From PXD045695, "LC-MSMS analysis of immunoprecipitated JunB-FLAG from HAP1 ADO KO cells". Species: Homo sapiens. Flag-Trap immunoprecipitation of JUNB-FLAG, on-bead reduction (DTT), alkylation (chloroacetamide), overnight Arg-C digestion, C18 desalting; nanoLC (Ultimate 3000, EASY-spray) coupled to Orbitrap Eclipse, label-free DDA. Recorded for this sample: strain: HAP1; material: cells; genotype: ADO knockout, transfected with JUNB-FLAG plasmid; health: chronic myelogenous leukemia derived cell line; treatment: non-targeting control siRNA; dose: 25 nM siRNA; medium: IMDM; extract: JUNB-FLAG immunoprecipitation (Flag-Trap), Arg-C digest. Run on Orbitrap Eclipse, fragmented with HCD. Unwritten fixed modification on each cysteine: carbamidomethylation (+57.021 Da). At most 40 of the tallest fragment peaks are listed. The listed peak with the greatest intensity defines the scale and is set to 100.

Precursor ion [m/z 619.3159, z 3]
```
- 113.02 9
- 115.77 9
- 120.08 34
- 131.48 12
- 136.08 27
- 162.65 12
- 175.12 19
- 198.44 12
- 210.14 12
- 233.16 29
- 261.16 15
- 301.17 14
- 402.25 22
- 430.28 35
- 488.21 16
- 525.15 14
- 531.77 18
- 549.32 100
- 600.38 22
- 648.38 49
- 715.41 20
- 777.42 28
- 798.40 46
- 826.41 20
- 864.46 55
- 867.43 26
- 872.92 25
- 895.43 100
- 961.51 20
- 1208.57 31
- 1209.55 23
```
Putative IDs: {"LFERYGEPSEVFINR": "99%"}
PTMs: none; Chemical formula: C85H126N22O25; Theoretical neutral mass: 1854.9264 Da; Matched intensity: 66%; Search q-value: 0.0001; Taxon: Homo sapiens; Residues the ladder does not order: L1-F2, E3-E7, I13-N14
Fragment ions: Imm-F = 120.08, Imm-Y = 136.08, y1 = 175.12, a2 = 233.16, b2 = 261.16, y3 = 402.25, y4 = 549.32, y5 = 648.38, y6 = 777.42, y13++ = 798.40, y7 = 864.46, b7 = 895.43, y8 = 961.51, b10 = 1208.57